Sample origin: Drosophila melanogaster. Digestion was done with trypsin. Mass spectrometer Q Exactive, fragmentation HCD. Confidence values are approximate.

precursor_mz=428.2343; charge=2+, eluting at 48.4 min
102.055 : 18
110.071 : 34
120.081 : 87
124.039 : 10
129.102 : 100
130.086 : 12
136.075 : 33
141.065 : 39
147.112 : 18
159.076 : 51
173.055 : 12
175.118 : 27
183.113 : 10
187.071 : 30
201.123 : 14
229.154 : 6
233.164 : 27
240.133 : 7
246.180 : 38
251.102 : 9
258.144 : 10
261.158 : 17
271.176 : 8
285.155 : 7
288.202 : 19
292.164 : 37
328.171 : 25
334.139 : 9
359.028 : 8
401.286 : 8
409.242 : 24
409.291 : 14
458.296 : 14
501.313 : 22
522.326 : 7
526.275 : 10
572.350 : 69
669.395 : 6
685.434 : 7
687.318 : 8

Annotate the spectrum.
- a1, 102.055
- immonium F, 120.081
- y1-H2O, 129.102
- y1-NH3, 130.086
- immonium Y, 136.075
- y1, 147.112
- a2, 159.076
- b2, 187.071
- y2-NH3, 229.154
- y2, 246.180
- y3, 409.242
- y5, 669.395

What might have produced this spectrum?
* EGIFYVK 0.90
* EGFIYVK 0.05

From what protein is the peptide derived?
AT29263p (B9A0N1), residues 422 to 428; it is shared, with other genes numbering 1.

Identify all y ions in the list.
y1, y2, y3 and y5.